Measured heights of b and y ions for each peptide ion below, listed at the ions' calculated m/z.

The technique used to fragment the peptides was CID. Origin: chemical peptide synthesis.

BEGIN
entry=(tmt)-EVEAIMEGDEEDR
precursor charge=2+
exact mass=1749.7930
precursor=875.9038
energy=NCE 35
│ m/z │ RelativeIntensity │ Ion │
│ 548.231 │ 1.000 │ y4 │
│ 771.445 │ 0.950 │ b5 │
│ 1203.576 │ 0.840 │ b9 │
│ 658.361 │ 0.790 │ b4 │
│ 587.324 │ 0.700 │ b3 │
│ 1031.528 │ 0.680 │ b7 │
│ 720.279 │ 0.660 │ y6 │
│ 980.363 │ 0.550 │ y8 │
│ 1164.484 │ 0.550 │ y10 │
│ 1576.689 │ 0.540 │ b12 │
│ 359.213 │ 0.400 │ b1 │
│ 902.485 │ 0.390 │ b6 │
│ 1392.595 │ 0.320 │ y12 │
│ 1293.526 │ 0.300 │ y11 │
│ 458.281 │ 0.270 │ b2 │
│ 1093.447 │ 0.270 │ y9 │
│ 1461.662 │ 0.250 │ b11 │
│ 849.322 │ 0.220 │ y7 │
│ 290.146 │ 0.210 │ y2 │
│ 1332.619 │ 0.210 │ b10 │
│ 419.188 │ 0.150 │ y3 │
│ 1088.550 │ 0.130 │ b8 │
│ 360.643 │ 0.060 │ y6²⁺ │
│ 490.685 │ 0.050 │ y8²⁺ │
│ 663.258 │ 0.050 │ y5 │
│ 647.267 │ 0.040 │ y11²⁺ │
│ 547.227 │ 0.030 │ y9²⁺ │
│ 582.745 │ 0.020 │ y10²⁺ │
│ 696.801 │ 0.020 │ y12²⁺ │
END

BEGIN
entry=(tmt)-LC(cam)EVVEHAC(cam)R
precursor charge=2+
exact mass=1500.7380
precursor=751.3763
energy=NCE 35
│ m/z │ RelativeIntensity │ Ion │
│ 959.507 │ 1.000 │ b6 │
│ 543.246 │ 0.960 │ y4 │
│ 731.396 │ 0.480 │ b4 │
│ 632.328 │ 0.470 │ b3 │
│ 548.787 │ 0.380 │ b7²⁺ │
│ 1159.498 │ 0.380 │ y9 │
│ 830.464 │ 0.370 │ b5 │
│ 870.425 │ 0.350 │ y7 │
│ 343.254 │ 0.250 │ b1 │
│ 584.305 │ 0.250 │ b8²⁺ │
│ 664.320 │ 0.230 │ b9²⁺ │
│ 672.288 │ 0.220 │ y5 │
│ 771.357 │ 0.220 │ y6 │
│ 503.285 │ 0.150 │ b2 │
│ 1096.566 │ 0.150 │ b7 │
│ 999.468 │ 0.130 │ y8 │
│ 1327.634 │ 0.090 │ b9 │
│ 406.187 │ 0.080 │ y3 │
│ 1167.603 │ 0.080 │ b8 │
│ 580.253 │ 0.060 │ y9²⁺ │
│ 335.150 │ 0.040 │ y2 │
END

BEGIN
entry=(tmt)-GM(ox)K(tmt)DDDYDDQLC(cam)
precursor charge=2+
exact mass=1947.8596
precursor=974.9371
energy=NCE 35
│ m/z │ RelativeIntensity │ Ion │
│ 885.916 │ 1.000 │ b11²⁺ │
│ 765.345 │ 0.955 │ b9²⁺ │
│ 707.832 │ 0.545 │ b8²⁺ │
│ 829.374 │ 0.409 │ b10²⁺ │
│ 1136.566 │ 0.227 │ b6 │
│ 568.787 │ 0.182 │ b6²⁺ │
│ 906.512 │ 0.182 │ b4 │
│ 1021.539 │ 0.182 │ b5 │
│ 813.308 │ 0.136 │ y6 │
│ 928.335 │ 0.136 │ y7 │
│ 1529.683 │ 0.091 │ b9 │
│ 650.245 │ 0.045 │ y5 │
│ 1414.656 │ 0.045 │ b8 │
END

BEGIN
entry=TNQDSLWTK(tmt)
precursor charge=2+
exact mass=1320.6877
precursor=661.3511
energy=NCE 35
│ m/z │ RelativeIntensity │ Ion │
│ 477.323 │ 1.000 │ y2 │
│ 376.276 │ 0.800 │ y1 │
│ 845.379 │ 0.300 │ b7 │
│ 978.546 │ 0.210 │ y6 │
│ 553.806 │ 0.190 │ y7²⁺ │
│ 863.519 │ 0.190 │ y5 │
│ 776.487 │ 0.180 │ y4 │
│ 946.427 │ 0.180 │ b8 │
│ 459.183 │ 0.170 │ b4 │
│ 546.215 │ 0.150 │ b5 │
│ 610.827 │ 0.140 │ y8²⁺ │
│ 489.777 │ 0.110 │ y6²⁺ │
│ 344.156 │ 0.080 │ b3 │
│ 388.747 │ 0.030 │ y4²⁺ │
│ 216.098 │ 0.020 │ b2 │
│ 432.263 │ 0.020 │ y5²⁺ │
│ 1106.604 │ 0.020 │ y7 │
END

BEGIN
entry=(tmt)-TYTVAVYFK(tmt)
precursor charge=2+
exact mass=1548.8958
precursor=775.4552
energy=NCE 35
│ m/z │ RelativeIntensity │ Ion │
│ 686.407 │ 1.000 │ y3 │
│ 856.513 │ 0.910 │ y5 │
│ 864.503 │ 0.770 │ b6 │
│ 694.397 │ 0.530 │ b4 │
│ 765.434 │ 0.520 │ b5 │
│ 595.329 │ 0.500 │ b3 │
│ 523.344 │ 0.450 │ y2 │
│ 1027.566 │ 0.360 │ b7 │
│ 376.276 │ 0.350 │ y1 │
│ 955.581 │ 0.350 │ y6 │
│ 785.476 │ 0.330 │ y4 │
│ 1056.629 │ 0.330 │ y7 │
│ 1219.692 │ 0.240 │ y8 │
│ 494.281 │ 0.220 │ b2 │
│ 331.218 │ 0.170 │ b1 │
│ 1174.635 │ 0.140 │ b8 │
END

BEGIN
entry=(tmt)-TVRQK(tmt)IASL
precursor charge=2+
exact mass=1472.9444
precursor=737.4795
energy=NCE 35
│ m/z │ RelativeIntensity │ Ion │
│ 671.932 │ 1.000 │ b8²⁺ │
│ 628.416 │ 0.500 │ b7²⁺ │
│ 592.898 │ 0.400 │ b6²⁺ │
│ 536.356 │ 0.270 │ b5²⁺ │
│ 522.840 │ 0.190 │ y7²⁺ │
│ 714.446 │ 0.190 │ b4 │
│ 888.572 │ 0.140 │ y6 │
│ 586.387 │ 0.120 │ b3 │
│ 760.513 │ 0.090 │ y5 │
│ 572.374 │ 0.080 │ y8²⁺ │
│ 331.218 │ 0.070 │ b1 │
│ 1143.741 │ 0.060 │ y8 │
│ 430.286 │ 0.050 │ b2 │
│ 1044.673 │ 0.050 │ y7 │
│ 1071.704 │ 0.020 │ b5 │
│ 1184.788 │ 0.020 │ b6 │
│ 1255.825 │ 0.020 │ b7 │
END

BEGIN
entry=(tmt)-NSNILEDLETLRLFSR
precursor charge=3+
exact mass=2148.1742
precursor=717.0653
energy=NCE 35
│ m/z │ RelativeIntensity │ Ion │
│ 567.835 │ 1.000 │ y9²⁺ │
│ 1015.526 │ 0.440 │ b7 │
│ 658.372 │ 0.190 │ b4 │
│ 446.772 │ 0.170 │ y7²⁺ │
│ 625.349 │ 0.160 │ y10²⁺ │
│ 545.288 │ 0.120 │ b3 │
│ 900.499 │ 0.110 │ b6 │
│ 988.039 │ 0.110 │ b15²⁺ │
│ 944.523 │ 0.100 │ b14²⁺ │
│ 522.303 │ 0.090 │ y4 │
│ 771.456 │ 0.090 │ b5 │
│ 903.491 │ 0.080 │ y15²⁺ │
│ 814.446 │ 0.070 │ b12²⁺ │
│ 689.870 │ 0.060 │ y11²⁺ │
│ 746.412 │ 0.040 │ y12²⁺ │
│ 870.988 │ 0.040 │ b13²⁺ │
│ 344.213 │ 0.030 │ b1 │
│ 859.975 │ 0.030 │ y14²⁺ │
│ 1257.652 │ 0.030 │ b9 │
│ 409.219 │ 0.020 │ y3 │
│ 431.245 │ 0.020 │ b2 │
│ 678.405 │ 0.020 │ y5 │
│ 1128.610 │ 0.020 │ b8 │
│ 1134.663 │ 0.020 │ y9 │
│ 262.151 │ 0.010 │ y2 │
│ 511.293 │ 0.010 │ y8²⁺ │
│ 802.954 │ 0.010 │ y13²⁺ │
│ 892.536 │ 0.010 │ y7 │
END